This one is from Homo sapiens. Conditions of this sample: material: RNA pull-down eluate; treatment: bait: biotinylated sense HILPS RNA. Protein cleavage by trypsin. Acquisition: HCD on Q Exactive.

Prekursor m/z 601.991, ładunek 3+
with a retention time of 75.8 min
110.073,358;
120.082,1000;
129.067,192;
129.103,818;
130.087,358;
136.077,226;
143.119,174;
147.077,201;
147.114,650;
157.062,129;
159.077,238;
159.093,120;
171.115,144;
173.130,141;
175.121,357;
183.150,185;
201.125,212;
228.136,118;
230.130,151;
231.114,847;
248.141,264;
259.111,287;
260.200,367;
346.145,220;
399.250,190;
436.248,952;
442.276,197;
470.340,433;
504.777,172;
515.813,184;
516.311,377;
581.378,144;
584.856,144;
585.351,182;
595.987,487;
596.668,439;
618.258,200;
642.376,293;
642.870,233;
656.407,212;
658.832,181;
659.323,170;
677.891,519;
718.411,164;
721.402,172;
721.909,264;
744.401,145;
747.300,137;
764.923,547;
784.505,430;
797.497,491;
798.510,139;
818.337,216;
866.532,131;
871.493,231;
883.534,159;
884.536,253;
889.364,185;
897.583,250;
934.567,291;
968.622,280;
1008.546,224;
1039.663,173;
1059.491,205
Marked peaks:
ion	m/z
immonium F	120.082
y_1-H2O	129.103
y_1-NH3	130.087
y_1	147.114
int SA	159.077
a_2	248.141
b_2-NH3	259.111
y_2	260.200
b_3-NH3	346.145
y_4	470.340
y_10 2+	584.856
precursor-H2O 3+	595.987
b_6-H2O	618.258
y_11 2+	642.376
y_5	656.407
y_12 2+	677.891
y_13 2+	721.402
y_13 2+ isotope	721.909
b_7-H2O	747.300
y_14 2+	764.923
y_6	784.505
b_8-H2O	818.337
b_9-H2O	889.364
y_7	897.583
y_8	968.622
y_9	1039.663
Best hit: QFSSADEAALKE(cam)PIIK (80%); else QFSSADEAALK(cam)EPIIK (10%)
Localization is not certain.
Protein: Methylcrotonoyl-CoA carboxylase beta chain, mitochondrial (MCCC2, Q9HCC0) | Taxon: Homo sapiens